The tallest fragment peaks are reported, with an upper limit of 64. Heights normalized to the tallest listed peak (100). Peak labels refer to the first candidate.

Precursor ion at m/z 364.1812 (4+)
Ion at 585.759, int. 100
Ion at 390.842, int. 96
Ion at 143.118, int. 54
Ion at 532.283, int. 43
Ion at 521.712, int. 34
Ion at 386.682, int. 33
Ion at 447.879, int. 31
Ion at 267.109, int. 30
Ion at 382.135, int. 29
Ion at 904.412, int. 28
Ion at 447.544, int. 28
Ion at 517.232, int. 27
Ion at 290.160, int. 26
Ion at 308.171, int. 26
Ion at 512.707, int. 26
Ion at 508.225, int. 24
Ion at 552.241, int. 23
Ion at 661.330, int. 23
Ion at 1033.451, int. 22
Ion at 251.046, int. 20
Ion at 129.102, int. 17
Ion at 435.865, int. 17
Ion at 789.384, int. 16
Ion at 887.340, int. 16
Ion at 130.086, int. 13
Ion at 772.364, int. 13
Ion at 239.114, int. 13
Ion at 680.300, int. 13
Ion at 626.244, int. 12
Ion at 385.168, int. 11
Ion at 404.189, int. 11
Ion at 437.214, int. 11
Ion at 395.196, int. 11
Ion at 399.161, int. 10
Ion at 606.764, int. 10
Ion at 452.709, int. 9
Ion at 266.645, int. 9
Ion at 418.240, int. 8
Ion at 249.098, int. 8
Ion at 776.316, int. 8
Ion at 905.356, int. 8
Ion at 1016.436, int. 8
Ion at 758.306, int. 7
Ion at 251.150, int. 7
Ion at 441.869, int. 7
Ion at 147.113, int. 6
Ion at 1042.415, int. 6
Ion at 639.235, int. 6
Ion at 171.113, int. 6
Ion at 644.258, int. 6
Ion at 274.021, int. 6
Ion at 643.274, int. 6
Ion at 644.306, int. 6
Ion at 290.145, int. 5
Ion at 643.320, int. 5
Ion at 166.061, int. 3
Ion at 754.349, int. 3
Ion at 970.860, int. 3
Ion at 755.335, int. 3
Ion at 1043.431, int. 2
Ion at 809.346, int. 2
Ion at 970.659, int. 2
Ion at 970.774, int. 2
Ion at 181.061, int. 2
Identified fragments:
- 129.102: y1-H2O
- 130.086: y1-NH3
- 143.118: a2
- 147.113: y1
- 171.113: b2
- 239.114: int HE-CO
- 249.098: int HE-H2O
- 251.150: int IH
- 266.645: y4²⁺
- 267.109: int HE
- 308.171: int GIH
- 382.135: int HED
- 386.682: y6-NH3²⁺
- 390.842: y9³⁺
- 395.196: y6²⁺
- 418.240: y3
- 437.214: int GIHE
- 447.544: y11³⁺
- 447.879: y11³⁺ 13C
- 452.709: y7²⁺
- 508.225: y8-H2O²⁺
- 517.232: y8²⁺
- 532.283: y4
- 585.759: y9²⁺
- 643.320: y5-H2O
- 644.306: y5-NH3
- 661.330: y5
- 772.364: y6-NH3
- 789.384: y6
- 904.412: y7
- 1016.436: y8-NH3
- 1033.451: y8
Ranked matches:
1) LGIHEDQENRDK | 99%
Chemical formula: C59H96N20O23 | Monoisotopic mass: 1452.6957 Da | Precursor mass error: -0.0 ppm | Protein's organism: Spironucleus salmonicida

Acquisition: The biological source of the sample is Spironucleus salmonicida. Recorded for this sample: extract: native anti-HA co-immunoprecipitation eluate. Proteolysis: trypsin. Run on Orbitrap Fusion Lumos.